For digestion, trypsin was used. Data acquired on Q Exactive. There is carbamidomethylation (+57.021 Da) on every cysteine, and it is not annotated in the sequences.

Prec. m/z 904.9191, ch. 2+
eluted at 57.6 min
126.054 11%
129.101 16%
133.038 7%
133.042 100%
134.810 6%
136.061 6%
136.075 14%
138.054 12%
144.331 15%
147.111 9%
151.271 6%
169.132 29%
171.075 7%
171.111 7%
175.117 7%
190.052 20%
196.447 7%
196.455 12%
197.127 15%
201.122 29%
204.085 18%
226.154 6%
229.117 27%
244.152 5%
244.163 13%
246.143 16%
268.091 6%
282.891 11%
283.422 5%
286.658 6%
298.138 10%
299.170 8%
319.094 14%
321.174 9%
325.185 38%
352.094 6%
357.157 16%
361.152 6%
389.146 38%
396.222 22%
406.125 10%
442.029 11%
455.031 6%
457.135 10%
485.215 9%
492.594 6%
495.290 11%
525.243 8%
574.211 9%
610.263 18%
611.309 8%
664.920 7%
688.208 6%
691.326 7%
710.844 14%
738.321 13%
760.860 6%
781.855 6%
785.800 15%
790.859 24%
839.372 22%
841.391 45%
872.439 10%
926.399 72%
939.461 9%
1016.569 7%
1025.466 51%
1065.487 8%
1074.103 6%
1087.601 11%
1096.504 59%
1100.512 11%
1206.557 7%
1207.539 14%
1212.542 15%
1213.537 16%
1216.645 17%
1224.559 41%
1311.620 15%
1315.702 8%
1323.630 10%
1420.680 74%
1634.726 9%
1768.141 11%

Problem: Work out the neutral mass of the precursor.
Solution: With 1.00728 as the proton mass, (m/z − 1.00728) × 2 = 1807.824 Da.

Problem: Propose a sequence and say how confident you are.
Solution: DLCPVQAVSTQSSDSSK (very strong, 99%)

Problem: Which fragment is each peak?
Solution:
147.111  y1
321.174  y3
610.263  y6
738.321  y7
839.372  y8
926.399  y9
1025.466  y10
1096.504  y11
1224.559  y12
1323.630  y13
1420.680  y14
710.844  y14²⁺
790.859  y15²⁺
229.117  b2
389.146  b3
129.101  y1-H2O
1206.557  y12-H2O
1207.539  y12-NH3
781.855  y15-H2O²⁺
201.122  a2
361.152  a3
299.170  int. VQA
325.185  int. PVQ
357.157  int. CPV
396.222  int. PVQA
485.215  int. CPVQ
495.290  int. PVQAV
133.042  immonium C(cam)

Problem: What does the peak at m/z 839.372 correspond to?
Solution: For m/z 839.372, the assignment is y8: the last 8 residues (TQSSDSSK), charge 1+.

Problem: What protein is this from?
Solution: MAP7 domain containing 3 (map7d3, A0A671UYD9), residues 538 to 554.

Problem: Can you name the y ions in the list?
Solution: y1, y3, y6, y7, y8, y9, y10, y11, y12, y13, y14 and y15.